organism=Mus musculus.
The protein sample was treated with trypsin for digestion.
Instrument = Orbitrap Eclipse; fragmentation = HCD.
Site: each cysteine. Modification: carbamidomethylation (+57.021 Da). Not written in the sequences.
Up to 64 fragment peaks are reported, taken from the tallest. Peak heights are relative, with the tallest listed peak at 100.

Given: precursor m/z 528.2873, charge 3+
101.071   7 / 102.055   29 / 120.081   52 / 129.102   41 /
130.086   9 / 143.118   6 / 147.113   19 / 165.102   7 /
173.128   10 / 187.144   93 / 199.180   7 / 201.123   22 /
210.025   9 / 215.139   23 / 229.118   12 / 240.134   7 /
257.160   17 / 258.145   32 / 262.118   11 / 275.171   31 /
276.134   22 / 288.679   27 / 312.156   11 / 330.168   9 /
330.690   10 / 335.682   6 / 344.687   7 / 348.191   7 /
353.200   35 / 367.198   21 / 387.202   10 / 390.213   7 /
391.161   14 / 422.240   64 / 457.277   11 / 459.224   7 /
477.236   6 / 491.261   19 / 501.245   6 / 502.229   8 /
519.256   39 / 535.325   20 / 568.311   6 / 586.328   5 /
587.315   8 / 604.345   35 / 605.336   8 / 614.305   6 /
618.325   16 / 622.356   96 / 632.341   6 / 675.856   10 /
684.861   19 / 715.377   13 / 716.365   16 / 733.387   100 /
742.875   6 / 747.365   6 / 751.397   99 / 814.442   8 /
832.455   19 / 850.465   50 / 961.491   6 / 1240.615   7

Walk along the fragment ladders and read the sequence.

A precursor at m/z 528.2873 with charge 3+ means a neutral mass of 1581.840 Da.

In the y series, reading runs from the C-terminus and begins at water plus a proton (19.018):
y1 147.113: +128.095 = K
y2 275.171: +128.058 = Q
y3 422.240: +147.069 = F
y4 535.325: +113.085 = L/I
y5 622.356: +87.031 = S
y6 751.397: +129.041 = E
y7 850.465: +99.068 = V
y 1240.615: +390.150 = an unread stretch
Delta mass, final y ion to intact peptide (MH+): 342.23 = an unread stretch

The b series is read from the N-terminus and starts from a proton (1.007):
b2 215.139: +214.132 = possibly L/I + T (order not shown)
b4 457.277: +242.138 = possibly E + L/I, or K + N (order not shown)
b5 604.345: +147.068 = F
b6 733.387: +129.042 = E
b7 832.455: +99.068 = V
b8 961.491: +129.036 = E

From b 215.139, y 1240.615 and the neutral mass: 128.10 = K
From b 457.277, y 1240.615 and the neutral mass: 114.04 = N

From these steps alone: {214.132}KNFEVESLFQK. L is written for L/I.

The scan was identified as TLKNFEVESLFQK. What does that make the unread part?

TL weighs 214.132, for the gap of 214.132.
The peptide's calculated mass is 1581.840 Da.

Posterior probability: 0.99
Peak annotations:
Imm-Q: 101.071
Imm-E: 102.055
Imm-F: 120.081
y1-H2O+: 129.102
y1-NH3+: 130.086
y1+: 147.113
SL-CO internal: 173.128
a2+: 187.144
SL internal: 201.123
b2+: 215.139
EV internal: 229.118
y2-H2O+: 257.160
y2-NH3+: 258.145
NF internal: 262.118
y2+: 275.171
FQ internal: 276.134
ESL-H2O internal: 312.156
ESL internal: 330.168
SLF internal: 348.191
b6++: 367.198
KNF internal: 390.213
NFE internal: 391.161
y3+: 422.240
b4+: 457.277
ESLF internal: 477.236
KNFE internal: 519.256
y4+: 535.325
b5-H2O+: 586.328
b5-NH3+: 587.315
b5+: 604.345
y5+: 622.356
y11-H2O++: 675.856
y11++: 684.861
b6-H2O+: 715.377
b6-NH3+: 716.365
b6+: 733.387
y6+: 751.397
b7-H2O+: 814.442
b7+: 832.455
y7+: 850.465
b8+: 961.491
y10+: 1240.615